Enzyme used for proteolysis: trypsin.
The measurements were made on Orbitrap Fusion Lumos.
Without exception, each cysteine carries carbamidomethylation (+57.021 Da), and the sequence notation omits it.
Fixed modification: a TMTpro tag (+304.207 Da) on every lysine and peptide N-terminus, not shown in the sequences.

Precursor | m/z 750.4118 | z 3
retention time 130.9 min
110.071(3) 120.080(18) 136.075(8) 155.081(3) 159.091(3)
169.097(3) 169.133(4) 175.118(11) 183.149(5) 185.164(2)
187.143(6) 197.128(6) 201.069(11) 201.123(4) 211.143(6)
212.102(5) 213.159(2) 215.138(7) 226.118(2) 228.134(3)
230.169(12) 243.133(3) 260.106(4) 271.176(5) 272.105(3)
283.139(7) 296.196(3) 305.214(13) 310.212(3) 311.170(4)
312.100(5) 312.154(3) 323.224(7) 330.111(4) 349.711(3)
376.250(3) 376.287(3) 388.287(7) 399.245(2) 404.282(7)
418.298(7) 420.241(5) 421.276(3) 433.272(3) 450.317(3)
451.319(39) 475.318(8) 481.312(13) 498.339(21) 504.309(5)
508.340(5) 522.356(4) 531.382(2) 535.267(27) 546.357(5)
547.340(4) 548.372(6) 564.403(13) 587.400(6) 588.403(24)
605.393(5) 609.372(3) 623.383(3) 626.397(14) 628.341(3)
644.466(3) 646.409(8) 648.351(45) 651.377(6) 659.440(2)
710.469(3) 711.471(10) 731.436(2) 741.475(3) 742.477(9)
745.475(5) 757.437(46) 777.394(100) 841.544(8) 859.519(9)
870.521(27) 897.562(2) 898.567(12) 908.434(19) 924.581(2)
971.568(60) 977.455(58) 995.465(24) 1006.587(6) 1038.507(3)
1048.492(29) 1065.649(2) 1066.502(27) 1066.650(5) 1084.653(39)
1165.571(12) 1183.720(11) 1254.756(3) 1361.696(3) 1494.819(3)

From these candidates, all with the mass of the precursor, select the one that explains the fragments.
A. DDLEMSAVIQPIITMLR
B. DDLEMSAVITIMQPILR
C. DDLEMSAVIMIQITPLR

Pick B, DDLEMSAVITIMQPILR.

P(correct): 99%
Ion assignments: 175.118 -> y1, 183.149 -> int. PI-CO, 185.164 -> int. VI-CO, 187.143 -> int. IT-CO, 197.128 -> int. IT-H2O, 211.143 -> int. PI, 213.159 -> int. VI, 215.138 -> int. IT, 226.118 -> int. QP, 243.133 -> int. LE, 260.106 -> int. MQ, 271.176 -> y2-NH3, 305.214 -> cleaved tag, 420.241 -> b1, 481.312 -> y4-NH3, 498.339 -> y4, 535.267 -> b2, 609.372 -> y5-NH3, 626.397 -> y5, 648.351 -> b3, 757.437 -> y6, 777.394 -> b4, 870.521 -> y7, 908.434 -> b5, 971.568 -> y8, 977.455 -> b6-H2O, 995.465 -> b6, 1038.507 -> a7, 1048.492 -> b7-H2O, 1066.502 -> b7, 1066.650 -> y9-H2O, 1084.653 -> y9, 1165.571 -> b8, 1183.720 -> y10, 1254.756 -> y11, 1361.696 -> b10-H2O